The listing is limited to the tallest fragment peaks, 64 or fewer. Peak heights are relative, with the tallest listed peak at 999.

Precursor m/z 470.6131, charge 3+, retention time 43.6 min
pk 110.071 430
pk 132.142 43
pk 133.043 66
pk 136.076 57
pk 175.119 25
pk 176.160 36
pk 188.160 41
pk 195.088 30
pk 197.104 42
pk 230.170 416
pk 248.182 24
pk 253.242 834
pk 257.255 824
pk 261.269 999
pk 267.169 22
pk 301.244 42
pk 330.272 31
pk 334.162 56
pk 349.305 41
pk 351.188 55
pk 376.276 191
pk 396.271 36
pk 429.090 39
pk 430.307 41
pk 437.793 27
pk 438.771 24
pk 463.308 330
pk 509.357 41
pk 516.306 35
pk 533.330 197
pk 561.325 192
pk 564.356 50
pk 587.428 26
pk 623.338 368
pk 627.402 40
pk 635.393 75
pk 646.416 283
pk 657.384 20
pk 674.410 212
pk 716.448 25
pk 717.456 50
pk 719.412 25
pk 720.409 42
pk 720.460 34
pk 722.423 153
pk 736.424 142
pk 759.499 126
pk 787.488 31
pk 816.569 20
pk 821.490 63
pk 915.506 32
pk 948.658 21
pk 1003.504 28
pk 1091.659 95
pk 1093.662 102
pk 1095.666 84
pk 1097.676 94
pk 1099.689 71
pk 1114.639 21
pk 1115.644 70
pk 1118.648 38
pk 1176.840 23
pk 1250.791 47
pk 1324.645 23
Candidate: HGRPILLC(cam)SK(tmt) 99%
Molecular formula: C59[13C]4H109N18[15N]O15S
Calculated mass: 1408.8176 Da
Precursor error: -0.1 ppm
Matched intensity: 40%
Protein match: glutamine--fructose-6-phosphate transaminase (isomerizing) (MGAL_10B021185, A0A8B6F0E5)
Taxon: Mytilus galloprovincialis
Observed mass: 1408.817 Da
Order not fixed by the main ion series: H1-G2, P4-I5
Annotated peaks: imm. H 110.071, whole tag 230.170, y3 623.338, y2 463.308, a6 646.416, b6 674.410, a5 533.330, b5 561.325, y1 376.276, y4 736.424, a7 759.499, imm. C(cam) 133.043, b3-NH3 334.162, b3 351.188, b7 787.488, b2 195.088, b6-NH3 657.384

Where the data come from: The sample material stems from Mytilus galloprovincialis. Experimental condition: run type: fraction series; material: gills; mixed conditions: control, solvent control (acetone) and TDCPP 10 µg/L at 7 and 28 days; extract: high pH reversed-phase peptide fraction; fraction: fraction 7. Cleavage enzyme: trypsin. The mass spectrometer was LTQ Orbitrap Elite.